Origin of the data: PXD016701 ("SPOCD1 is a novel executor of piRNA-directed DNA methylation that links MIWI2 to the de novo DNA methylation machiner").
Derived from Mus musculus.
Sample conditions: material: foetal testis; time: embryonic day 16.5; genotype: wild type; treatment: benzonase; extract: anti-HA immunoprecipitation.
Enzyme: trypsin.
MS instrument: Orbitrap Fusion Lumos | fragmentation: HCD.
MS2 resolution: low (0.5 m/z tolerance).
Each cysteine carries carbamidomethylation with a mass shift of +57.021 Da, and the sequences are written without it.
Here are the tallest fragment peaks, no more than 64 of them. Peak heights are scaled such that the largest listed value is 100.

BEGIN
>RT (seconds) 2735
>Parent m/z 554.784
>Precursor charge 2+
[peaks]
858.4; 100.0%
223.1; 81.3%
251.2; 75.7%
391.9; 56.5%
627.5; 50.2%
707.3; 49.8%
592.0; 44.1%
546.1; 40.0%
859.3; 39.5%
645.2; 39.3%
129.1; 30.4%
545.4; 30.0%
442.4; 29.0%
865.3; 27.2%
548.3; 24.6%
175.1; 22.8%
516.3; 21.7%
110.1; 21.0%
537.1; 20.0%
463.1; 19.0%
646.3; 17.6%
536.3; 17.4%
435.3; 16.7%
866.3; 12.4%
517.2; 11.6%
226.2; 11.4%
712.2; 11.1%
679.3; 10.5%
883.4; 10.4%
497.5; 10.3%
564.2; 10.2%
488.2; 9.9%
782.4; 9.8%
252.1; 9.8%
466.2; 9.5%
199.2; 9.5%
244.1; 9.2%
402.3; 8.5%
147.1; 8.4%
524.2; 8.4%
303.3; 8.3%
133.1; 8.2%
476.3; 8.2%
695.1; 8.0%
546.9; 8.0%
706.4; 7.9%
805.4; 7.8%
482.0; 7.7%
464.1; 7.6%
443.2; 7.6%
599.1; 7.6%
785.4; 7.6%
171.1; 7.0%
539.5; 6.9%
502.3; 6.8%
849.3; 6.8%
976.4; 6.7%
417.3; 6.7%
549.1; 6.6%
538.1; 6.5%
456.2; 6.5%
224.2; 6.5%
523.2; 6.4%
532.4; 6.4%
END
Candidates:
1) HLPDEEQLK: fairly confident
Chemical formula: C48H77N13O17 | Calculated mass: 1107.5560 Da | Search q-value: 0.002 | From protein: Protein diaphanous homolog 3 (Diaph3, Q9Z207) | Residues: 739-747 | Observed mass: 1107.553 Da | Stretches of unproven order: H1-L2, P3-D4, E6-Q7
Matched peaks: 129.1 [y1-18], 147.1 [y1], 223.1 [a2], 251.2 [b2], 463.1 [b4], 464.1 [b4 isotope], 517.2 [y4], 546.1 [parent-18^2+], 564.2 [a5], 646.3 [y5], 849.3 [b7], 858.4 [y7], 859.3 [y7 isotope]